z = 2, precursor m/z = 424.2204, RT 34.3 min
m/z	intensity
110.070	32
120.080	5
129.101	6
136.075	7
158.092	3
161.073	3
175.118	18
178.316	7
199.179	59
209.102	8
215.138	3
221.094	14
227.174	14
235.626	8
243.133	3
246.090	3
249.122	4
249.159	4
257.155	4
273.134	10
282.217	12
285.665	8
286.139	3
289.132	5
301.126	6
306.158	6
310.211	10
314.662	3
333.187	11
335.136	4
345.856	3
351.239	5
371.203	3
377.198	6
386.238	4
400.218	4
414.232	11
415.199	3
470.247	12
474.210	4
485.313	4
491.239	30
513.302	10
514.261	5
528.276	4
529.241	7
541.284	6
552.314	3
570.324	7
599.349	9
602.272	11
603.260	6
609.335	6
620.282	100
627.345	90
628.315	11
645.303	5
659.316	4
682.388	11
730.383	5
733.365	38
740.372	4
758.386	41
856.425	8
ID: KGDIVGGMA
ID confidence: very likely
Modified residues: none
Molecular formula: C35H62N10O12S
Theoretical neutral mass: 846.4269 Da
Mass error: -0.8 ppm
Neutral mass: 846.426 Da
Residues the ladder does not order: K1-I4
Annotation:
221.094: y2 +MA
335.136: y4 +GG
414.232: b4
513.302: b5 +V
257.155: b5 2+
570.324: b6 +G
285.665: b6 2+
627.345: b7 +G
758.386: b8 +M
552.314: b6-H2O
609.335: b7-H2O
740.372: b8-H2O
386.238: a4
599.349: a7
246.090: internal GGM
286.139: internal GDI

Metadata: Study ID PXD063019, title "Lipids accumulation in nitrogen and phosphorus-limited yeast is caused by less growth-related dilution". The study covers Yarrowia lipolytica and Rhodotorula toruloides. Conditions of this sample: strain: IFO0880; material: cells; method: label-free data-dependent acquisition, Orbitrap Fusion Lumos. Digestion: trypsin. Fragmentation was carried out by HCD.